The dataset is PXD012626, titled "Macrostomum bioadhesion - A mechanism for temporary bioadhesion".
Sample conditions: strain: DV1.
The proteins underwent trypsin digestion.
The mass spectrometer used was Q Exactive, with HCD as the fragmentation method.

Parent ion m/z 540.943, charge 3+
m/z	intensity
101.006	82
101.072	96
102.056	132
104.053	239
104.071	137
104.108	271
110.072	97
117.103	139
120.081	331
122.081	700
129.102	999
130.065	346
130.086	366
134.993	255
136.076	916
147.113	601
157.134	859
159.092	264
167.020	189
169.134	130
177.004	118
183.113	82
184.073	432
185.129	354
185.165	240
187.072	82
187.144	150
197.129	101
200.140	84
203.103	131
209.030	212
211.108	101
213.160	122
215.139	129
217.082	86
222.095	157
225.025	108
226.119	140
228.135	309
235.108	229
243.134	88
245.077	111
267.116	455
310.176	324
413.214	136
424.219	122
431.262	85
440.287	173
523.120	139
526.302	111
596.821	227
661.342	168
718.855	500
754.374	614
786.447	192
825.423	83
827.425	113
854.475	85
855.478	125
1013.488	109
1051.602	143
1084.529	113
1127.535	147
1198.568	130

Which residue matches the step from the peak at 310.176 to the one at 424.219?
The residue matching the gap of 114.043 is asparagine (N), residue mass 114.043.

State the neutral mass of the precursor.
Neutral mass: 1619.807 Da; formula: (m/z − 1.00728) × 3.

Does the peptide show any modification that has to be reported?
No modification to report.

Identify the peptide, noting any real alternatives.
LADELRLEQENYK (90%)

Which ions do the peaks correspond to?
147.11 [y(1)]; 310.18 [y(2)]; 424.22 [y(3)]; 596.82 [y(9)^2]; 661.34 [y(10)^2]; 718.86 [y(11)^2]; 754.37 [y(12)^2]; 185.13 [b(2)]; 129.10 [y(1)-H2O]; 130.09 [y(1)-NH3]; 157.13 [a(2)]; 101.07 [imm. Q]; 102.06 [imm. E]; 136.08 [imm. Y]

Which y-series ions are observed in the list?
y1, y2, y3, y9, y10, y11 and y12.